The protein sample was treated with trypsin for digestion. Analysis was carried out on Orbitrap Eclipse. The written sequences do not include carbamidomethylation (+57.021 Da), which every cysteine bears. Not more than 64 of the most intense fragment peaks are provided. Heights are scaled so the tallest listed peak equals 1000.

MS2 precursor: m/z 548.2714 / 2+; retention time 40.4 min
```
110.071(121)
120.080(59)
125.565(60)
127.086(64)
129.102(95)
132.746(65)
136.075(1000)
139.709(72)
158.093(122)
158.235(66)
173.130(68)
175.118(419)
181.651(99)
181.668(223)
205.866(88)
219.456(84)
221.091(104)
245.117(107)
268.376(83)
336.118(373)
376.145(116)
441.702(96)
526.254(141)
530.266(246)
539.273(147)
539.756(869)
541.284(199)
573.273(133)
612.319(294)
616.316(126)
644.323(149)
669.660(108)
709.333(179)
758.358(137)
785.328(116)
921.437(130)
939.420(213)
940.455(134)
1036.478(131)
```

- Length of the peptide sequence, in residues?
  Peptide length = 8 residues.

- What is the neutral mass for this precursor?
  Mass (neutral) 1094.528 Da, computed as (m/z − 1.00728) × 2.

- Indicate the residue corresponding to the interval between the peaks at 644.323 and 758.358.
  Delta = 114.035; match: asparagine (N) (residue mass 114.043).

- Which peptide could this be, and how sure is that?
  RTEWANYR
Conf.: secure
Other candidates: n/a

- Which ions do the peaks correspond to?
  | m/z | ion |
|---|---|
| 136.075 | Y immonium |
| 158.093 | y(1)-NH3 |
| 175.118 | y(1) |
| 539.273 | p-H2O++ |
| 539.756 | p-NH3++ |
| 573.273 | b(4) |
| 616.316 | a(5) |
| 644.323 | b(5) |
| 709.333 | y(5) |
| 758.358 | b(6) |
| 921.437 | b(7) |
| 939.420 | y(7) |

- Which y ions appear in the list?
  y1, y5 and y7.

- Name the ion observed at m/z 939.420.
  The ion y(7) accounts for m/z 939.420: the last 7 residues (TEWANYR), charge 1+.